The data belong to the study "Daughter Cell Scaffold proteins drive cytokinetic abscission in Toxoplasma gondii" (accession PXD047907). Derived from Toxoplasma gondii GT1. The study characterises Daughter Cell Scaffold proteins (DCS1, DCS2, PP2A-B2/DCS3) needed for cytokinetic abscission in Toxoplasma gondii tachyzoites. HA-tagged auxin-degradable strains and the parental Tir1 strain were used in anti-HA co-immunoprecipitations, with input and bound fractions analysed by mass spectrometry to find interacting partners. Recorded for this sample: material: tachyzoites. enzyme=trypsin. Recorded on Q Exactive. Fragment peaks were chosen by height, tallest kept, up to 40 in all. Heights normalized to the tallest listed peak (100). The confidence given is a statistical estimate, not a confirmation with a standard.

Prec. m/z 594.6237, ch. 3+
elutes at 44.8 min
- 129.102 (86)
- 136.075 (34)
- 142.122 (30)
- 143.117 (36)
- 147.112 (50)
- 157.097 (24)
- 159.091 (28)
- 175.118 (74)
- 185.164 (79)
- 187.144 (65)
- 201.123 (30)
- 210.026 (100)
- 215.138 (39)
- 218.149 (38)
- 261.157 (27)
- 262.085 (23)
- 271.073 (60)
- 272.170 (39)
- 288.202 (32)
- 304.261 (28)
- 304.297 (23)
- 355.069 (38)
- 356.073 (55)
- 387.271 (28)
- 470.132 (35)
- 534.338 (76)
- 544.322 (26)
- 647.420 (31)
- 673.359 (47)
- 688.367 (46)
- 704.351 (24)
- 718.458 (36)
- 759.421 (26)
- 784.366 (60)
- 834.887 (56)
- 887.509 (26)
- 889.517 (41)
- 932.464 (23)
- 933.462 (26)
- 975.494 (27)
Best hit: LTC(cam)EDFEKAVEEIAK, near certain
PTMs: carbamidomethylation on C3
Calculated mass: 1780.8553 Da
Precursor error: -3.4 ppm
Matched intensity: 30%
Species: Toxoplasma gondii
Order taken from the database: E4-E7, A9-I13
Matched peaks: y1-H2O 129.102; y1 147.112; a2 187.144; y2-NH3 201.123; b2 215.138; y2 218.149; y12 2+ 704.351; y7 759.421; y13 2+ 784.366; y14 2+ 834.887; y8 887.509